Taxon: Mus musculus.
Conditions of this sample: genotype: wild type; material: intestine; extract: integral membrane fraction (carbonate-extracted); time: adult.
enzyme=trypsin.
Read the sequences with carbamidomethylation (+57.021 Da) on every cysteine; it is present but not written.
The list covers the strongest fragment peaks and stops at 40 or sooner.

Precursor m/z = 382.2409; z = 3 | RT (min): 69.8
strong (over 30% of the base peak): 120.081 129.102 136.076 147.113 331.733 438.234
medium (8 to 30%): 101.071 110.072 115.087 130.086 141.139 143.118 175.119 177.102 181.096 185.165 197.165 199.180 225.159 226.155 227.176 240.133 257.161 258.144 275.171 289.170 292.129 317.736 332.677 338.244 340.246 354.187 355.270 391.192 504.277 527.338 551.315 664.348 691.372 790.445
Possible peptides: {"KLLVGT[Dehydrated]LYQK": "85%"}
Error: -0.6 ppm | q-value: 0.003 | Organism: Mus musculus | Residues whose order the peaks leave open: K1-L3, G5-T6
Marked peaks: 101.071 is imm Q, 129.102 is y1-H2O, 130.086 is y1-NH3, 136.076 is imm Y, 147.113 is y1, 225.159 is b2-NH3, 240.133 is internal-VGT[Dehydrated], 257.161 is y2-H2O, 258.144 is y2-NH3, 275.171 is y2, 338.244 is b3-NH3, 355.270 is b3, 438.234 is y3, 551.315 is y4, 691.372 is y6, 790.445 is y7